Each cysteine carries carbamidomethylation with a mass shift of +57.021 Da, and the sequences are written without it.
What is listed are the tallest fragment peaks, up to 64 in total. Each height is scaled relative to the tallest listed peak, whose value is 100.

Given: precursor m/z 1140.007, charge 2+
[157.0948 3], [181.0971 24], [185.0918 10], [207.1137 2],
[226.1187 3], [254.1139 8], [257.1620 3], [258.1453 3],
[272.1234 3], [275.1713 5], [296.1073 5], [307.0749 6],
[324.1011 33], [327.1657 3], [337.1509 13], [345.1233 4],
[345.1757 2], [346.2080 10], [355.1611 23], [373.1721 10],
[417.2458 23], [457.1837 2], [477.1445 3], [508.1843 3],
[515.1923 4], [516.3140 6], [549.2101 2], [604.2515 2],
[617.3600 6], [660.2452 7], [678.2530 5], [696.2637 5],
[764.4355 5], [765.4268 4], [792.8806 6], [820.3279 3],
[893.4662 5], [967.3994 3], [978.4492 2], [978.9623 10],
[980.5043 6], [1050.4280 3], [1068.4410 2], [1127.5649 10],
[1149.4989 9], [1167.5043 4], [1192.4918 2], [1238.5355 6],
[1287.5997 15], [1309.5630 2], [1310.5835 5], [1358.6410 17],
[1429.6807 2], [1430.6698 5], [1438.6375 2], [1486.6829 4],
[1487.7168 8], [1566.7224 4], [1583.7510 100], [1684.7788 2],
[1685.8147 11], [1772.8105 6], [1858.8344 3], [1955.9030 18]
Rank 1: YCPSSTPGAACFSEFTVAAQK, 99%
Elemental formula: C99H147N25O33S2
Explained intensity: 67%
Bonds covered: 18 of 20
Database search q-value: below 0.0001
Protein match: Cellobiose dehydrogenase-like cytochrome domain-containing protein (SMACR_06841, A0A8S8ZHS2)
Measured neutral mass: 2277.999 Da
What each peak is: 275.1713 [y2 +QK]; 346.2080 [y3 +A]; 417.2458 [y4 +A]; 516.3140 [y5 +V]; 617.3600 [y6 +T]; 764.4355 [y7 +F]; 893.4662 [y8 +E]; 980.5043 [y9 +S]; 1127.5649 [y10 +F]; 1287.5997 [y11 +C]; 1358.6410 [y12 +A]; 1429.6807 [y13 +A]; 1486.6829 [y14 +G]; 1583.7510 [y15 +P]; 1684.7788 [y16 +T]; 1858.8344 [y18 +SS]; 1955.9030 [y19 +P]; 978.4492 [y19^2]; 324.1011 [b2 +YC]; 508.1843 [b4 +PS]; 696.2637 [b6 +ST]; 257.1620 [y2-H2O]; 258.1453 [y2-NH3]; 1566.7224 [y15-NH3]; 678.2530 [b6-H2O]; 296.1073 [a2]; 157.0948 [int PS-CO]; 185.0918 [int PS]; 226.1187 [int PGA]; 254.1139 [int PSS-H2O]; 272.1234 [int PSS]; 327.1657 [int TPGA]; 345.1233 [int CPS]; 373.1721 [int PSST]; 457.1837 [int PGAAC]; 604.2515 [int PGAACF]

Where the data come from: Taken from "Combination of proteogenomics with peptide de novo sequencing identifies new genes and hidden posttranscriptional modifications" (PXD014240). The specimen is from Sordaria macrospora. Sample details: strain: R19027 (wild type); genotype: wild type; genome: PRJNA391581; material: mycelium; time: 7 days; medium: BMM liquid medium; method: trypsin digestion, pH 8. enzyme=trypsin.